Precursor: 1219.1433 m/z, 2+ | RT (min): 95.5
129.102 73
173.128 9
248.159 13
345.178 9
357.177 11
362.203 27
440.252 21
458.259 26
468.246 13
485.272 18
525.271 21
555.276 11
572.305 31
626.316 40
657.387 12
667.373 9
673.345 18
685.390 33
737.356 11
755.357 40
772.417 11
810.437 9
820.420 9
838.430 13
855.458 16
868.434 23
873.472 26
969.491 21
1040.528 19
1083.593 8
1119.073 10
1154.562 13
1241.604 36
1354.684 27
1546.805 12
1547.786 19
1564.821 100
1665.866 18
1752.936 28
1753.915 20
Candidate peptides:
1. SLKENLSTPILSNATLETYNTK 99%
Molecular formula: C106H177N27O38; Calculated monoisotopic mass: 2436.2748 Da; Mass error: -1.1 ppm; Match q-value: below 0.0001; Protein: Malonyl CoA-acyl carrier protein transacylase (fabD, A0AAI8MPE6); Location: 218-239; Neutral mass: 2436.272 Da
Explained peaks: 1564.821 = y14+, 129.102 = y1-H2O+, 755.357 = y6+, 626.316 = y5+, 1241.604 = y11+, 685.390 = b6+, 572.305 = b5+, 1752.936 = y16+, 1354.684 = y12+, 362.203 = y3+, 458.259 = b4+, 873.472 = b8+, 868.434 = y7+, 440.252 = b4-H2O+, 525.271 = y4+, 969.491 = y8+, 1040.528 = y9+, 1547.786 = y14-NH3+, 1665.866 = y15+, 485.272 = LKEN internal, 855.458 = b8-H2O+, 248.159 = y2+, 1154.562 = y10+, 1546.805 = y14-H2O+, 772.417 = b7+, 555.276 = b5-NH3+, 357.177 = ENL internal, 737.356 = y6-H2O+, 1119.073 = y20++, 345.178 = y3-NH3+, 173.128 = a2+, 667.373 = b6-H2O+, 1083.593 = b10+

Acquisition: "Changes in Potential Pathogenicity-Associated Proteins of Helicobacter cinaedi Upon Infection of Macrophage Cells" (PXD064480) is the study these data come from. The origin of the sample is Helicobacter cinaedi CCUG 18818 = ATCC BAA-847. Sample conditions: strain: ATCC BAA-847. Proteolysis: trypsin. Data acquired on Q Exactive HF.